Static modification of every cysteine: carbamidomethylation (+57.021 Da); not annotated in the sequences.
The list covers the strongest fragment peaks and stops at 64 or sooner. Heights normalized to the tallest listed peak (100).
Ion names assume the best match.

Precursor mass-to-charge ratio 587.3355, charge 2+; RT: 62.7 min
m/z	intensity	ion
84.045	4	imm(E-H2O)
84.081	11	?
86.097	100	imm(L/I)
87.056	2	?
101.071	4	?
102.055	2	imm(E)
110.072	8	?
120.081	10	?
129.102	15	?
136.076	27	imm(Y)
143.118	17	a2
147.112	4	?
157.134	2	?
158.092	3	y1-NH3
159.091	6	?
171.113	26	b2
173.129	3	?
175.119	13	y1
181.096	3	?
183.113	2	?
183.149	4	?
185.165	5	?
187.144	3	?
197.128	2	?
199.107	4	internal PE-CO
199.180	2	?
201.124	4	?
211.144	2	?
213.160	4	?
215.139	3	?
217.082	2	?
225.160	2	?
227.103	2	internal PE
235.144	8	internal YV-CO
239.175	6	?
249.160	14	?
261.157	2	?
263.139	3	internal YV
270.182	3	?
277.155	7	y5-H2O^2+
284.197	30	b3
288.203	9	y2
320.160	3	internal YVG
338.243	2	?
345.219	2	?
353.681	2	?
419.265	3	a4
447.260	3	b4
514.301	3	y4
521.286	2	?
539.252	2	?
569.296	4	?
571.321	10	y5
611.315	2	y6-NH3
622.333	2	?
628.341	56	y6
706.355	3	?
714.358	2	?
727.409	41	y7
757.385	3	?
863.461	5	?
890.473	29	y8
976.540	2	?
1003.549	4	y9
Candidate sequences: {"GLLYVGGPEIR": "very strong"}
Mass error: +0.9 ppm
Intensity explained: 72%
Bonds covered: 8 of 10
Source protein: Response regulator/GGDEF/GAF domain protein (MXAN_5053, Q1D2B5)
Species: Myxococcus xanthus

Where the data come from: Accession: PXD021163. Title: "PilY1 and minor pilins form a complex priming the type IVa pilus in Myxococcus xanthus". The biological material was derived from Myxococcus xanthus DK 1622. Sample details: strain: DK1622 derivative. The protein sample was treated with trypsin for digestion. Spectra from Q Exactive.